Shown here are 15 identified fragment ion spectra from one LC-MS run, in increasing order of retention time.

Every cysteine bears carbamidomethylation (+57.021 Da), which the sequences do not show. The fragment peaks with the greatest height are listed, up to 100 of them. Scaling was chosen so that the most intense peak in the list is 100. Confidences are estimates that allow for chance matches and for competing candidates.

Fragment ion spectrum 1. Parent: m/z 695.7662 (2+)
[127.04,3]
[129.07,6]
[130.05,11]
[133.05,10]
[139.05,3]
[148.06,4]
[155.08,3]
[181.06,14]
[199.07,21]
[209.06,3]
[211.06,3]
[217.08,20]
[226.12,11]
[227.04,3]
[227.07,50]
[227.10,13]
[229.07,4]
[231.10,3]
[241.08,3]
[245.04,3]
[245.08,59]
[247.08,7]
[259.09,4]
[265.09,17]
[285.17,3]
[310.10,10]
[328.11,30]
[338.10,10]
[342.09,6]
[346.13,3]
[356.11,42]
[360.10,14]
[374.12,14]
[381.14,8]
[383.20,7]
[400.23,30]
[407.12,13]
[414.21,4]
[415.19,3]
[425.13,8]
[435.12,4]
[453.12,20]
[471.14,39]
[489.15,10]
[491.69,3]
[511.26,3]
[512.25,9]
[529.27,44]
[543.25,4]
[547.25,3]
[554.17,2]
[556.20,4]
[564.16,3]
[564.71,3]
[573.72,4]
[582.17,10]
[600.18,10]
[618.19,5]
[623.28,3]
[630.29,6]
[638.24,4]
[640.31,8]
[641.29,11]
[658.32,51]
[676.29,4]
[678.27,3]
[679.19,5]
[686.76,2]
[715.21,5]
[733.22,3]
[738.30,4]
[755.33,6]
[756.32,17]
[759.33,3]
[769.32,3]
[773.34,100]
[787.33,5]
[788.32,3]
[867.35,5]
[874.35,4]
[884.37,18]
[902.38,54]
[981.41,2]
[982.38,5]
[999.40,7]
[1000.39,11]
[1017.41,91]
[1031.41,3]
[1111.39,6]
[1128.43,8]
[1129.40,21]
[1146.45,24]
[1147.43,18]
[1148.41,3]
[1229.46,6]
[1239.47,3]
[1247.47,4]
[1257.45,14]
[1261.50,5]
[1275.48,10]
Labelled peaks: y6 (623.28), y9 (1031.41), y10 (1146.45), y11 (1261.50), b2 (245.08), b3 (360.10), y10-18 (1128.43), b2-18 (227.07), b3-18 (342.09), a2 (217.08), precursor-18^2+ (686.76)
Rank 1: EDDTCFAASCSK
Conf.: probable
Theoretical neutral mass: 1389.5177 Da
Cleavages seen: 4 of 11

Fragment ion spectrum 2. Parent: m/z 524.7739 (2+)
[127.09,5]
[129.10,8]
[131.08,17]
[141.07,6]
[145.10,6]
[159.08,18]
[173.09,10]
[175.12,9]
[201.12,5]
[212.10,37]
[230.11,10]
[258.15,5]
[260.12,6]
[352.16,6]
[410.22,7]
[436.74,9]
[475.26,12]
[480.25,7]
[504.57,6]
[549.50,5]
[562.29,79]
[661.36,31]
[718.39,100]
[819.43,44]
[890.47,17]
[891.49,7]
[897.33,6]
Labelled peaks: y1 (175.12), y4 (475.26), y5 (562.29), y6 (661.36), y7 (718.39), y8 (819.43), y8^2+ (410.22), y9 (890.47), b2 (159.08), b3 (230.11), y9-18^2+ (436.74), y10-18^2+ (480.25), b2-18 (141.07), b3-18 (212.10), a2 (131.08), internal-AT-28 (145.10), internal-AT (173.09), internal-TGV (258.15)
Rank 1: ASATGVSSNVR
Conf.: secure
Theoretical neutral mass: 1047.5309 Da
Cleavages seen: 7 of 10

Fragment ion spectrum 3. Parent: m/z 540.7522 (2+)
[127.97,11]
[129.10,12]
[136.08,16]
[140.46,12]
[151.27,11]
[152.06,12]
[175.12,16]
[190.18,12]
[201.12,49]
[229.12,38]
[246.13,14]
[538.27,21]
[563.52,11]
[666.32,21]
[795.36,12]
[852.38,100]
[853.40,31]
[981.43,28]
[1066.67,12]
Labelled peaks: y1 (175.12), y4 (538.27), y5 (666.32), y6 (795.36), y7 (852.38), y8 (981.43), b2 (229.12), a2 (201.12), imm. Y (136.08)
Rank 1: VEGEQYAER
Conf.: secure
Theoretical neutral mass: 1079.4884 Da
Cleavages seen: 6 of 8

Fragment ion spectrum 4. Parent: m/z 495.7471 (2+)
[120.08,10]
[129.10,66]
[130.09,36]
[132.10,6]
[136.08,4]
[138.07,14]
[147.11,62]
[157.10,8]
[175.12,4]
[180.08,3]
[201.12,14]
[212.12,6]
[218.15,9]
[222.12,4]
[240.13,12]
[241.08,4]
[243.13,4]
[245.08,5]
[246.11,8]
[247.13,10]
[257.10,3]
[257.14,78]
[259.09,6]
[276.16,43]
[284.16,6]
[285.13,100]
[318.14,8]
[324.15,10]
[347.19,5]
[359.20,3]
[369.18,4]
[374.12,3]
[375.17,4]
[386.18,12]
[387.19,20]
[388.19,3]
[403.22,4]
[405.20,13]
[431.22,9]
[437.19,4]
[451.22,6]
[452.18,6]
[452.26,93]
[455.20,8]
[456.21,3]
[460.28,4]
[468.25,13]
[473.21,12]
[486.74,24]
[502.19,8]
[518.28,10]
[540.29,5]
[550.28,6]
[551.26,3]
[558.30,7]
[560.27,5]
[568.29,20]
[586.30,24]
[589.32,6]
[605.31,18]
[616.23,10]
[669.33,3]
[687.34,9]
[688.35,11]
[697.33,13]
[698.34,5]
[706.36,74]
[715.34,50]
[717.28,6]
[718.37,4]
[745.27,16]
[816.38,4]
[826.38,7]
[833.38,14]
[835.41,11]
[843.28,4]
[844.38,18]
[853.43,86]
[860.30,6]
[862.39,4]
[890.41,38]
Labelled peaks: y1 (147.11), y2 (276.16), y3 (405.20), y4 (518.28), y5 (605.31), y6 (706.36), y7 (853.43), b2 (285.13), b3 (386.18), b4 (473.21), b5 (586.30), b6 (715.34), b7 (844.38), y1-18 (129.10), y1-17 (130.09), y3-18 (387.19), y6-18 (688.35), y7-18 (835.41), b4-18 (455.20), b5-18 (568.29), b6-18 (697.33), b7-18 (826.38), a2 (257.14), a5 (558.30), a6 (687.34), precursor-18^2+ (486.74), internal-SL (201.12), internal-EE-18 (241.08), internal-LE (243.13), internal-EE (259.09), imm. F (120.08)
Rank 1: HFTSLEEK
Conf.: secure
Theoretical neutral mass: 989.4818 Da
Cleavages seen: 7 of 7
Probable second peptide in the scan: VGDEEIEAK, 2+, precursor 495.24. Ions: b2 (157.10), y2 (218.15), y3 (347.19), y4 (460.28), y5 (589.32), y7 (833.38), y8 (890.41)

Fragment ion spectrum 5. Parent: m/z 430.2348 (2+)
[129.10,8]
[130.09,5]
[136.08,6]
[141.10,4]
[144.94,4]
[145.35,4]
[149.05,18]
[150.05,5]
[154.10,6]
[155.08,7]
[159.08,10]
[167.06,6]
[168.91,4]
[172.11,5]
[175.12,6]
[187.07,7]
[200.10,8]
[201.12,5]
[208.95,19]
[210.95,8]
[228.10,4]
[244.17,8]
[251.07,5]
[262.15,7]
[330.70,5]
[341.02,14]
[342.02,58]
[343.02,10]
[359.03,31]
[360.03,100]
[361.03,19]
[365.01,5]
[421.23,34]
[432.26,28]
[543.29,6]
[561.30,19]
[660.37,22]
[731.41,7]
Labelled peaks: y1 (175.12), y2 (262.15), y4 (432.26), y5 (561.30), y6 (660.37), y7 (731.41), b2 (200.10), y5-18 (543.29), a2 (172.11), precursor-18^2+ (421.23)
Rank 1: QAVEGLSR
Conf.: secure
Theoretical neutral mass: 858.4559 Da
Cleavages seen: 6 of 7

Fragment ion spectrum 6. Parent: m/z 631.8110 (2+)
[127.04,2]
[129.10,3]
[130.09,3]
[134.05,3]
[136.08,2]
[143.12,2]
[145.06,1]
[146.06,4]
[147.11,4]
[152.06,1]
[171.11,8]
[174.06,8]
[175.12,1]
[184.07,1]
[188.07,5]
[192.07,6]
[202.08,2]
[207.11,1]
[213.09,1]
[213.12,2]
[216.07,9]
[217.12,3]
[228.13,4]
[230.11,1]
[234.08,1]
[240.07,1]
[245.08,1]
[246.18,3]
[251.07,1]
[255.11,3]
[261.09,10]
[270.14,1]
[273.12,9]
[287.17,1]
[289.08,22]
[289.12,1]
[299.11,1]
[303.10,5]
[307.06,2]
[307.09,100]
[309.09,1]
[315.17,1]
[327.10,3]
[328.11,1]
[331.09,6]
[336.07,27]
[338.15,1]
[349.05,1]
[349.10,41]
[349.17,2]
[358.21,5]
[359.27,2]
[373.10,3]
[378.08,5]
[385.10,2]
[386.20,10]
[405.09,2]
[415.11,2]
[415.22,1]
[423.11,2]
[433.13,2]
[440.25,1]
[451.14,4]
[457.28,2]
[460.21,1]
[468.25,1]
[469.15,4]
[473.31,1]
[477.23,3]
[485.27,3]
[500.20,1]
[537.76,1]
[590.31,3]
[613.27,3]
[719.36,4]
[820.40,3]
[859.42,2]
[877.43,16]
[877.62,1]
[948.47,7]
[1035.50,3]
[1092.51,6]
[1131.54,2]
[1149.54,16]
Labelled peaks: y1 (147.11), y3 (349.17), y4 (477.23), y5 (590.31), y6 (719.36), y7 (820.40), y8 (877.43), y9 (948.47), y10 (1035.50), y11 (1092.51), y12 (1149.54), b2 (171.11), b3 (228.13), b4 (315.17), b5 (386.20), y1-18 (129.10), y1-17 (130.09), y4-17 (460.21), y8-18 (859.42), y11-18^2+ (537.76), a2 (143.12), a4 (287.17), a5 (358.21), internal-GGS-18 (184.07), internal-GGS (202.08), internal-AGT (230.11), internal-GGSA (273.12)
Rank 1: IGGSAGTELQSDK
Conf.: secure
Theoretical neutral mass: 1261.6150 Da
Cleavages seen: 11 of 12

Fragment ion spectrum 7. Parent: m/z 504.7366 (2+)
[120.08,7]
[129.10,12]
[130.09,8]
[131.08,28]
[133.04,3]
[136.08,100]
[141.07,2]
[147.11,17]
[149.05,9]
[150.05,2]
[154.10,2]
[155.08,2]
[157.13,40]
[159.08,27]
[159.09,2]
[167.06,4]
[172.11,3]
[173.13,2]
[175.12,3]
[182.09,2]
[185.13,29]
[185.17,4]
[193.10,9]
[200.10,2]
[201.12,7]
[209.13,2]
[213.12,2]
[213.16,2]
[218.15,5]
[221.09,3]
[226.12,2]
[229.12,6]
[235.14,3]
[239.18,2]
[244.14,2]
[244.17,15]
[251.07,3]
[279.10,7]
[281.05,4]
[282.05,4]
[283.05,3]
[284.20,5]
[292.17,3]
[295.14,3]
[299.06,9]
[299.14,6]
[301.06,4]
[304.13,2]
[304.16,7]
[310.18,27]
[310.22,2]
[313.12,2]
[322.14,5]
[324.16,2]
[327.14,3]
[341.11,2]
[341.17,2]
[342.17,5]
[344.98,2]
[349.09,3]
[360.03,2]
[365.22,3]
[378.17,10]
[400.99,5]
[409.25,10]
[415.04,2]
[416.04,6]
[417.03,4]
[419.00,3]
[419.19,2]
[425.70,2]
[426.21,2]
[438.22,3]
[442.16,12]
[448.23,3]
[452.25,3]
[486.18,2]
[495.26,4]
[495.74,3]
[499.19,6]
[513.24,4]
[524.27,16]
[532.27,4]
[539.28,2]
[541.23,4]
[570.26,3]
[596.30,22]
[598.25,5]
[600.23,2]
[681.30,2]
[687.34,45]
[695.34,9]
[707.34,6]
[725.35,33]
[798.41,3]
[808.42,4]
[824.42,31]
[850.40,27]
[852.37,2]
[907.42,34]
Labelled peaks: y1 (147.11), y2 (310.18), y3 (409.25), y4 (524.27), y5 (687.34), y6 (850.40), y6^2+ (425.70), y7 (907.42), b2 (159.08), b3 (322.14), b5 (600.23), y1-18 (129.10), y1-17 (130.09), y2-18 (292.17), b2-18 (141.07), b3-18 (304.13), a2 (131.08), internal-GY-28 (193.10), internal-GY (221.09), internal-YD (279.10), internal-YY-28 (299.14), internal-YY (327.14), internal-YDV (378.17), internal-YYD (442.16), internal-GYYD (499.19), internal-YYDV (541.23), imm. Y (136.08), y6^2+ 13C (426.21)
Rank 1: TGYYDVYK
Conf.: secure
Theoretical neutral mass: 1007.4600 Da
Cleavages seen: 7 of 7
Probable second peptide in the scan: ALVEGSSFAK, 2+, precursor 504.77. Ions: b2 (185.13), y2 (218.15), b3 (284.20), y3 (365.22), y4 (452.25), y5 (539.28), y6 (596.30), y7 (725.35), y8 (824.42)

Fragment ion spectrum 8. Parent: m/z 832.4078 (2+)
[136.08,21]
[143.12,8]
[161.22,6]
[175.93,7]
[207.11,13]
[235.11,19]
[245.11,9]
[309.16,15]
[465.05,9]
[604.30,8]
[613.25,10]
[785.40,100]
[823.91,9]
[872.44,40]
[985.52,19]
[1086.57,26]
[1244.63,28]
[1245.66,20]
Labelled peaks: y7 (785.40), y8 (872.44), y9 (985.52), y10 (1086.57), y12 (1244.63), b2 (235.11), a2 (207.11), imm. Y (136.08)
Rank 1: YAGQGTTLSPPESDLK
Conf.: probable
Theoretical neutral mass: 1662.8101 Da
Cleavages seen: 6 of 15

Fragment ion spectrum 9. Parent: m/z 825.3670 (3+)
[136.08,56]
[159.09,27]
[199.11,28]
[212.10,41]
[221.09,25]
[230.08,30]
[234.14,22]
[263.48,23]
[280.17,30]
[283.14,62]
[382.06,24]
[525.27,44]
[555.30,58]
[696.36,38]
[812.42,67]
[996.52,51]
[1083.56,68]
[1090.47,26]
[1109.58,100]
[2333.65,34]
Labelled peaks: y4 (525.27), y7 (812.42), y10 (1109.58), y10^2+ (555.30), y13^2+ (696.36), b2 (230.08), internal-PT (199.11), internal-PN (212.10), internal-PNA (283.14), imm. Y (136.08), imm. W (159.09)
Rank 1: DNWCTNYEPNAPTVSSITYNK
Conf.: probable
Theoretical neutral mass: 2473.0856 Da
Cleavages seen: 5 of 20

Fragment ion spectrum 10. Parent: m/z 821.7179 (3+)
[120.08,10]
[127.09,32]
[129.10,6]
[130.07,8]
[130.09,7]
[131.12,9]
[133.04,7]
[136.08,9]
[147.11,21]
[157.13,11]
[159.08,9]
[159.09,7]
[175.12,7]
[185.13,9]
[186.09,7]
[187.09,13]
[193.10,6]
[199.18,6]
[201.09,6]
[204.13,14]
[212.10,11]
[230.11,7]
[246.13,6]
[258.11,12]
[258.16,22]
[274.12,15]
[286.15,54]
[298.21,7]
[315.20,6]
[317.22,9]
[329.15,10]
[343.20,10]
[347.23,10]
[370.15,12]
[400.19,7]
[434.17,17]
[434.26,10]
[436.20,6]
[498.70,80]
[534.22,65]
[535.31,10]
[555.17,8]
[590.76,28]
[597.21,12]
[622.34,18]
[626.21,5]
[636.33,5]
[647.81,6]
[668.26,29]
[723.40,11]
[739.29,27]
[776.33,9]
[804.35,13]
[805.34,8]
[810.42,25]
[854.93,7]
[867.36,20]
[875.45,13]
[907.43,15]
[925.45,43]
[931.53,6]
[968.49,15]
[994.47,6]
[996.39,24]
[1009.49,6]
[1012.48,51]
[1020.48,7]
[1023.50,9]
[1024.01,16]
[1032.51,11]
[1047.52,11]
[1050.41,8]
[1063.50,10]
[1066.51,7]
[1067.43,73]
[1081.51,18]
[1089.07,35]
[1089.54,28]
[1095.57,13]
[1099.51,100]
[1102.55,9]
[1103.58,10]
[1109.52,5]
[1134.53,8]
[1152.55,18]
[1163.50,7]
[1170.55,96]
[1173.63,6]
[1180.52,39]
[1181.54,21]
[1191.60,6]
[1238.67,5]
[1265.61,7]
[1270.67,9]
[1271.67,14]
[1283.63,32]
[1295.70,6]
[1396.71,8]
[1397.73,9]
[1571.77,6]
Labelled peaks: y1 (147.11), y3 (347.23), y4 (434.26), y5 (535.31), y6 (622.34), y7 (723.40), y8 (810.42), y9 (925.45), y10 (1012.48), y11 (1099.51), y12 (1170.55), y13 (1283.63), y14 (1396.71), b2 (274.12), b4 (597.21), b5 (668.26), b6 (739.29), b7 (867.36), b8 (996.39), b9 (1067.43), b10 (1180.52), y1-18 (129.10), y1-17 (130.09), y9-18 (907.43), y10-18 (994.47), y11-18 (1081.51), y12-18 (1152.55), y13-18 (1265.61), b9-17 (1050.41), b10-17 (1163.50), a2 (246.13), internal-AL-28 (157.13), internal-AS (159.08), internal-AL (185.13), internal-EA (201.09), internal-QE-28 (230.11), internal-QE (258.11), internal-ALL (298.21), internal-AQE (329.15), internal-AAQE (400.19), internal-CCYA (555.17), imm. C(cam) (133.04), imm. Y (136.08)
Rank 1: LCCYAAQEALLASSDSTSTSSIK
Conf.: secure
Theoretical neutral mass: 2462.1305 Da
Cleavages seen: 19 of 22

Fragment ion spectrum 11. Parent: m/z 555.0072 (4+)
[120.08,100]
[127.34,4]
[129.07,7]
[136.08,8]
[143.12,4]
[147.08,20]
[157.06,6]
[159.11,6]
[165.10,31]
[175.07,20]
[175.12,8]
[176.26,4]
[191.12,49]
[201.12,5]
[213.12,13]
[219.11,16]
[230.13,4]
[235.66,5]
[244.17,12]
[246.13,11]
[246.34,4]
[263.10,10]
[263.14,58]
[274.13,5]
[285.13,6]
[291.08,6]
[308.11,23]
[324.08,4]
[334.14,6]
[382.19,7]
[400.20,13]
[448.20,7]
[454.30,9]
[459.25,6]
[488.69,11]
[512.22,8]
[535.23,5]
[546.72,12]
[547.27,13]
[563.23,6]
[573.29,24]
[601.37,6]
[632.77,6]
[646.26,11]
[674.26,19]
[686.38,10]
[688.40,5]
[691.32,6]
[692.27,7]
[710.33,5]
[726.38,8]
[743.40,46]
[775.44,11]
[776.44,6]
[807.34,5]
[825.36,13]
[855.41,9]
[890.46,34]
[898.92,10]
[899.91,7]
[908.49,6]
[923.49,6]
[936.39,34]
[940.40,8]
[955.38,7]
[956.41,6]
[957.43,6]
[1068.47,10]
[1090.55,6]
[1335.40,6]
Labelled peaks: y1 (175.12), y3 (459.25), y3^2+ (230.13), y4 (573.29), y5 (686.38), y6 (743.40), y15^2+ (855.41), y16^2+ (898.92), b2 (308.11), imm. F (120.08)
Rank 1: FCLSDDSHGLDQVGLNFHR
Conf.: probable
Theoretical neutral mass: 2216.0069 Da
Cleavages seen: 8 of 18
Probable second peptide in the scan: AFDSSFPLPK, 2+, precursor 554.79. Ions: b2 (219.11), y2 (244.17), b3 (334.14), y4 (454.30), y5 (601.37), y6 (688.40), y8 (890.46)

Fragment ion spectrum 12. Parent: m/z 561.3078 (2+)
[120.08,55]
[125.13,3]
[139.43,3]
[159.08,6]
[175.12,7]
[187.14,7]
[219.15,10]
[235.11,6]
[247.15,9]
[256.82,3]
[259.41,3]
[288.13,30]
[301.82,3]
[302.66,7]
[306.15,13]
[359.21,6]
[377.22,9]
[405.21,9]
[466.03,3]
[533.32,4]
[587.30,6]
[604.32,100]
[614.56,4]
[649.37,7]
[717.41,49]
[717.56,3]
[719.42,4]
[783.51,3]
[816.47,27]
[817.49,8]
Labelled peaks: y1 (175.12), y5 (604.32), y5^2+ (302.66), y6 (717.41), y6^2+ (359.21), y7 (816.47), b3 (306.15), b4 (405.21), y5-17 (587.30), b3-18 (288.13), a4 (377.22), imm. F (120.08)
Rank 1: GFTVIANMLR
Conf.: probable
Theoretical neutral mass: 1120.6063 Da
Cleavages seen: 4 of 9

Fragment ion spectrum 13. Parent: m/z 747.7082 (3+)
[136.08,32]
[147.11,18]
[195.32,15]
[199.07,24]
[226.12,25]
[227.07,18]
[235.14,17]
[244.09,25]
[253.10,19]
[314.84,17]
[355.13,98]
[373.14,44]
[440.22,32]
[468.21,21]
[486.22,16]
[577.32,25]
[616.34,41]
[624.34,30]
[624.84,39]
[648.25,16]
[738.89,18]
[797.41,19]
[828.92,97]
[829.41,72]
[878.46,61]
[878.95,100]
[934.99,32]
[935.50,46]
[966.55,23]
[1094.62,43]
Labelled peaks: y1 (147.11), y5 (577.32), y8 (966.55), y10 (1094.62), y11^2+ (616.34), y14^2+ (828.92), y15^2+ (878.46), y16^2+ (934.99), b3 (373.14), b4 (486.22), b2-18 (227.07), b3-18 (355.13), b4-18 (468.21), internal-DQ (244.09), imm. Y (136.08), y15^2+ 13C (878.95), y16^2+ 13C (935.50)
Rank 1: EDQIVYFDHGAYIITDTIK
Conf.: probable
Theoretical neutral mass: 2240.1001 Da
Cleavages seen: 8 of 18

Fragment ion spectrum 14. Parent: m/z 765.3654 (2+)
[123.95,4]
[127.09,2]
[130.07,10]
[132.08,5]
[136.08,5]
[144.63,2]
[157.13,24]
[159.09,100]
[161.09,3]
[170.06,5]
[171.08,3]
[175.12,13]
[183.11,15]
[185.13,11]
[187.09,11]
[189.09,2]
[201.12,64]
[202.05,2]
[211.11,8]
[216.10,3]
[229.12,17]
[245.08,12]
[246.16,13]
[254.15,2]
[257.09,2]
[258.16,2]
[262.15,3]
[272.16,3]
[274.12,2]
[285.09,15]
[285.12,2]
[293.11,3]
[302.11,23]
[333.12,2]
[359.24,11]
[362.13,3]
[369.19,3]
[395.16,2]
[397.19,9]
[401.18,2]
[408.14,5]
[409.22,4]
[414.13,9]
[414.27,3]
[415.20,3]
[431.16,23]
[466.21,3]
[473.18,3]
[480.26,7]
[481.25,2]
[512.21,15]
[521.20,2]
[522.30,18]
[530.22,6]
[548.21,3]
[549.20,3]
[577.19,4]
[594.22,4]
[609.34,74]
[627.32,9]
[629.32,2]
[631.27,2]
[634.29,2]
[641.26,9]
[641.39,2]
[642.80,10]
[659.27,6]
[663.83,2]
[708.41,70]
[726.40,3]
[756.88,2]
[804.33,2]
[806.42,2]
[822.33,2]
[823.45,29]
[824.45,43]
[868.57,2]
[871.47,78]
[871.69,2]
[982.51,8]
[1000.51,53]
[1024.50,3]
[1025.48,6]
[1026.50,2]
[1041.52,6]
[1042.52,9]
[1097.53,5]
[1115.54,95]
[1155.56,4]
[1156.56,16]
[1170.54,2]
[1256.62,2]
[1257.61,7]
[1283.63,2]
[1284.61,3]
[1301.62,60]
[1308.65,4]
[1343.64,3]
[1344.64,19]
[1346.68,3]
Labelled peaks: y1 (175.12), y2 (246.16), y3 (359.24), y4 (522.30), y5 (609.34), y6 (708.41), y7 (871.47), y8 (1000.51), y9 (1115.54), y10 (1301.62), b2 (229.12), b3 (415.20), b4 (530.22), b5 (659.27), b6 (822.33), y8-18 (982.51), y9-18 (1097.53), y10-17^2+ (642.80), b2-18 (211.11), b3-18 (397.19), b4-18 (512.21), b5-18 (641.26), a2 (201.12), a5 (631.27), internal-IA-28 (157.13), internal-IA (185.13), internal-DE (245.08), internal-WD-28 (274.12), internal-EY (293.11), internal-WD (302.11), internal-VWD (401.18), internal-DEY (408.14), internal-WDE (431.16), internal-WDEY (594.22), imm. Y (136.08), imm. W (159.09)
Rank 1: EVWDEYVSYIAR
Conf.: secure
Theoretical neutral mass: 1528.7198 Da
Cleavages seen: 10 of 11

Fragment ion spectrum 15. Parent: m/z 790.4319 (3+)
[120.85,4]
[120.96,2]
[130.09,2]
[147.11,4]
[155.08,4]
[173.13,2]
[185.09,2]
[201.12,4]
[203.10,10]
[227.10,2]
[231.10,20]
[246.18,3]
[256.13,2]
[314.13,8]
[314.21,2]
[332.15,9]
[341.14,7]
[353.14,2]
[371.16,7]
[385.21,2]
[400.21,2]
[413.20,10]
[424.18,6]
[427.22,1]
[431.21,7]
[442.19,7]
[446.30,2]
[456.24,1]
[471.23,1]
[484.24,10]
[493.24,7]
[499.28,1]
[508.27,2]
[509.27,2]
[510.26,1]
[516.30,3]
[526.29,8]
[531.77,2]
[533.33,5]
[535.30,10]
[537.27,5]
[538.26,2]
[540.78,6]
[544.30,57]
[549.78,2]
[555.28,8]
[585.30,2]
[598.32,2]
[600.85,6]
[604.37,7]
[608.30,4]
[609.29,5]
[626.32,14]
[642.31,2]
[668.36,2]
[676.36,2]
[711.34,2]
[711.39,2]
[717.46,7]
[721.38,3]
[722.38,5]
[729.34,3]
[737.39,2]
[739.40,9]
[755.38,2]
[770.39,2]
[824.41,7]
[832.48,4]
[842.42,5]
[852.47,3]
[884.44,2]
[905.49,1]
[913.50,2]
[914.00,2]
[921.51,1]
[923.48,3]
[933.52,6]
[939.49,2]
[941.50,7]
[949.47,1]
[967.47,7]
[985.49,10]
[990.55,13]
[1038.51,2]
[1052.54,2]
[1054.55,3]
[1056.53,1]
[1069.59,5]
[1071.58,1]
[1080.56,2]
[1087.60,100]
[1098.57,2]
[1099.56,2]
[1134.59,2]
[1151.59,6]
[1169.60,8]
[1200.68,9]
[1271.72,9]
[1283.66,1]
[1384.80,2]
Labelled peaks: y1 (147.11), y2 (246.18), y4 (446.30), y5 (533.33), y6 (604.37), y7 (717.46), y8 (832.48), y9 (933.52), y10 (990.55), y11 (1087.60), y12 (1200.68), y12^2+ (600.85), y13 (1271.72), y14 (1384.80), y18^2+ (913.50), b2 (231.10), b3 (332.15), b4 (431.21), b5 (544.30), b7 (770.39), b8 (884.44), b9 (985.49), b10 (1098.57), b11 (1169.60), y1-17 (130.09), y5-17 (516.30), y11-18 (1069.59), y11-18^2+ (535.30), b3-18 (314.13), b4-18 (413.20), b5-18 (526.29), b9-18 (967.47), b10-18 (1080.56), b11-18 (1151.59), a2 (203.10), internal-PG (155.08), internal-TV-28 (173.13), internal-TV (201.12), internal-PE (227.10), internal-PGT (256.13), internal-TVL (314.21), internal-PEN (341.14), internal-PGTD (371.16), internal-PENT (442.19), internal-PGTDL (484.24), internal-PENTL (555.28), internal-PENTLA (626.32), y18^2+ 13C (914.00)
Rank 1: TETVLPENTLALPGTDLASSIVK
Conf.: secure
Theoretical neutral mass: 2368.2737 Da
Cleavages seen: 19 of 22

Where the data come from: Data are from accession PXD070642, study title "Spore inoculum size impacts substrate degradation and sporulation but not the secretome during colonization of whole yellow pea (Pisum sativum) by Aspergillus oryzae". Species in the dataset: Lathyrus oleraceus and Aspergillus oryzae RIB40. The study asks how spore inoculum size affects solid-state fermentation of whole yellow pea by Aspergillus oryzae, grown for 7 days. Aqueous extracts of colonized peas from different inoculum sizes were compared by secretome proteomics, alongside enzyme assays, colonization, biomass loss and sporulation. The sample: material: aqueous extract of colonized pea; time: 7 days; medium: whole yellow pea (solid-state fermentation). The protease here was trypsin. Recorded on Orbitrap Exploris 480.